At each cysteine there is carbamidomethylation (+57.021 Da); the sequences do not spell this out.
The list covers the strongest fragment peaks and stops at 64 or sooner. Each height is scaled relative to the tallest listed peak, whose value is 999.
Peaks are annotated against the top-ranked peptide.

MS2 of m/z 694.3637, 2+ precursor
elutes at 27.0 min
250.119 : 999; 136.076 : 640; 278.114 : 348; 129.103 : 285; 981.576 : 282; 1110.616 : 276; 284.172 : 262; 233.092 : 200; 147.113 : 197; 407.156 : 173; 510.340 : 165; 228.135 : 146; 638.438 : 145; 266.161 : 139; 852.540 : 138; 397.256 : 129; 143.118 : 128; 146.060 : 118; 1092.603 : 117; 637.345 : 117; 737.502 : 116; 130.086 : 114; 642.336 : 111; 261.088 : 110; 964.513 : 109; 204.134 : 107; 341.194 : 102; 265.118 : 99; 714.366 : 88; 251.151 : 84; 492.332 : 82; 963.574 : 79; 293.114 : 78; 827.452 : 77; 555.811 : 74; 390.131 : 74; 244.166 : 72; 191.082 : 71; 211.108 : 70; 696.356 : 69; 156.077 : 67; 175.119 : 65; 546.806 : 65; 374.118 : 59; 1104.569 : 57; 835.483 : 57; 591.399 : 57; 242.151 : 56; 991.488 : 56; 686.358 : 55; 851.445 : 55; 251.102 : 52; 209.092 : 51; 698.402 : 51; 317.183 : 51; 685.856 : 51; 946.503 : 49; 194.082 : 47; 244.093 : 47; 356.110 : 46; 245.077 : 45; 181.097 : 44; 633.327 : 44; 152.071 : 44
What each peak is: 129.103 (y1-18) | 130.086 (y1-17) | 136.076 (imm(Y)) | 147.113 (y1) | 245.077 (int ED) | 250.119 (a2) | 251.151 (int LH) | 261.088 (b2-17) | 265.118 (int YE-28) | 266.161 (y2-18) | 278.114 (b2) | 284.172 (y2) | 293.114 (int YE) | 356.110 (int EED-18) | 374.118 (int EED) | 390.131 (b3-17) | 397.256 (y3) | 407.156 (b3) | 492.332 (y4-18) | 510.340 (y4) | 546.806 (y9-18^2+) | 555.811 (y9^2+) | 637.345 (y10^2+) | 638.438 (y5) | 685.856 (precursor-17^2+) | 686.358 (precursor-17^2+ isotope) | 737.502 (y6) | 852.540 (y7) | 963.574 (y8-18) | 981.576 (y8) | 1092.603 (y9-18) | 1104.569 (b9) | 1110.616 (y9)
Best hit: NYEEDVKLLHK (confidence 99%)
Modified residues: none; Molecular formula: C62H98N16O20; Calculated mass: 1386.7143 Da; Precursor error: -1.1 ppm; Intensity explained: 71%; Protein match: Phakinin (BFSP2, Q13515); Organism: Homo sapiens; Measured neutral mass: 1386.713 Da

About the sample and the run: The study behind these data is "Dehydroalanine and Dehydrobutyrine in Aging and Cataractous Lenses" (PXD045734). The sample under study is from Homo sapiens. The digestion used trypsin. Instrument: Q Exactive (fragmentation by HCD).